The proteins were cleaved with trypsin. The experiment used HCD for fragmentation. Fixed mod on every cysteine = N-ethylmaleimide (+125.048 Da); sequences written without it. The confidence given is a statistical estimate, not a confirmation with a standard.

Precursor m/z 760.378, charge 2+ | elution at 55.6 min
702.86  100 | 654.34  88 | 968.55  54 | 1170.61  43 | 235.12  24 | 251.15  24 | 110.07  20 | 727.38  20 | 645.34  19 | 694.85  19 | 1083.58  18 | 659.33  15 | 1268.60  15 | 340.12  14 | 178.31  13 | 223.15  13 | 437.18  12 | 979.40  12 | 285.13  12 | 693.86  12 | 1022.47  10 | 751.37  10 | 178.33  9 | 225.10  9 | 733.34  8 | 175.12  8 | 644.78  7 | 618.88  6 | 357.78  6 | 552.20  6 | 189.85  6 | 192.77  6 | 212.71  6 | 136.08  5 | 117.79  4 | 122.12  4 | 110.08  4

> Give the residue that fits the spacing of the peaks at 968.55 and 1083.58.
The spacing of 115.03 matches aspartate (D), whose residue mass is 115.03.

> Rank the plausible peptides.
DPHSDPLNLENIR (very high, 99%)

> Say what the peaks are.
110.07 -> Imm-H | 175.12 -> y1 | 225.10 -> internal HS | 235.12 -> internal PH | 340.12 -> internal HSD | 437.18 -> b4 | 552.20 -> b5 | 645.34 -> y11-18^2 | 654.34 -> y11^2 | 693.86 -> y12-18^2 | 702.86 -> y12^2 | 751.37 -> prec-18^2 | 968.55 -> y8 | 1083.58 -> y9 | 1170.61 -> y10

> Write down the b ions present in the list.
b4 and b5.

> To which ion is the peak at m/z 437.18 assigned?
The annotation at m/z 437.18 is b4, which stands for the first 4 residues (DPHS), charge 1+.